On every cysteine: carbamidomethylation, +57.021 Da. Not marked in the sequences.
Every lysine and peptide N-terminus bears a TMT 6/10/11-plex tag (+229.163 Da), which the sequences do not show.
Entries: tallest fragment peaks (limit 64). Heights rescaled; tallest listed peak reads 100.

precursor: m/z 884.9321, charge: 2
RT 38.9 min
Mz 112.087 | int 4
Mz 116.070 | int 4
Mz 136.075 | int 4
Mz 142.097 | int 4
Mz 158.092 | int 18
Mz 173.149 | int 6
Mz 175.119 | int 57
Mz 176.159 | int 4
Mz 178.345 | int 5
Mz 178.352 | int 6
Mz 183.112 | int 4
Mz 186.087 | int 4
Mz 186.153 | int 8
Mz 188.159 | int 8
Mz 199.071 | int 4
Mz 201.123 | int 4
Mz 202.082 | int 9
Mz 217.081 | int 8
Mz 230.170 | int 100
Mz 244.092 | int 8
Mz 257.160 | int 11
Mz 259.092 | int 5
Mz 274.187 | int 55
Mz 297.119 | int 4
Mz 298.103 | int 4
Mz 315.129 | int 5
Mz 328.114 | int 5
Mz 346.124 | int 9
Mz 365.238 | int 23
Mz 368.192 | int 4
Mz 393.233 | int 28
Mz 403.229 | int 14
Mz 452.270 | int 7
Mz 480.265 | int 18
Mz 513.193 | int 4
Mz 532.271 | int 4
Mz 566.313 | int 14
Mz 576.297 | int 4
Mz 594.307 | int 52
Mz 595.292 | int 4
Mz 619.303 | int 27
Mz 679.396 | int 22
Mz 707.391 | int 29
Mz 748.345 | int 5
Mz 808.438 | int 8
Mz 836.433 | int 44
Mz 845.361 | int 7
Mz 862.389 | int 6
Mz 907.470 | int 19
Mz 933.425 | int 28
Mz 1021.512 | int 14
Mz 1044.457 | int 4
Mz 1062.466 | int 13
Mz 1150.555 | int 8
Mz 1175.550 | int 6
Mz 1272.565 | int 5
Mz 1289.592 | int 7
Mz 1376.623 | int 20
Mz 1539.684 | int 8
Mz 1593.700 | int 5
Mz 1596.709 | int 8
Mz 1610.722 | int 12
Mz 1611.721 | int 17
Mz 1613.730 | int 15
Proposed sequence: YSNIEANESEEVR [99%]
Chemical formula: C71[13C]4H118N19[15N]O29
Intensity explained: 85%
Bonds covered: 12 of 12
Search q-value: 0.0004
Observed mass: 1767.850 Da
Peptide ends: one end was not made by the enzyme
What each peak is:
* 175.119 = y(1)+
* 274.187 = y(2)+
* 403.229 = y(3)+
* 532.271 = y(4)+
* 619.303 = y(5)+
* 748.345 = y(6)+
* 862.389 = y(7)+
* 933.425 = y(8)+
* 1062.466 = y(9)+
* 1175.550 = y(10)+
* 1289.592 = y(11)+
* 1376.623 = y(12)+
* 393.233 = b(1)+
* 480.265 = b(2)+
* 594.307 = b(3)+
* 707.391 = b(4)+
* 836.433 = b(5)+
* 907.470 = b(6)+
* 1021.512 = b(7)+
* 1150.555 = b(8)+
* 158.092 = y(1)-NH3+
* 257.160 = y(2)-NH3+
* 845.361 = y(7)-NH3+
* 1044.457 = y(9)-H2O+
* 1272.565 = y(11)-NH3+
* 576.297 = b(3)-H2O+
* 365.238 = a(1)+
* 452.270 = a(2)+
* 566.313 = a(3)+
* 679.396 = a(4)+
* 808.438 = a(5)+
* 186.087 = internal AN
* 199.071 = internal ES-H2O
* 202.082 = internal SN
* 217.081 = internal ES
* 244.092 = internal NE
* 259.092 = internal EE
* 297.119 = internal EAN-H2O
* 315.129 = internal EAN
* 328.114 = internal ESE-H2O
* 346.124 = internal ESE
* 112.087 = imm(R-NH3)
* 136.075 = imm(Y)
* 230.170 = whole tag

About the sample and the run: Species in the dataset: Homo sapiens and Mus musculus. Conditions of this sample: material: patient-derived xenograft tumor; clinical group: ER-positive breast cancer; fraction: 05. Protease used: trypsin. Fragment spectra were generated by HCD and measured on LTQ Orbitrap.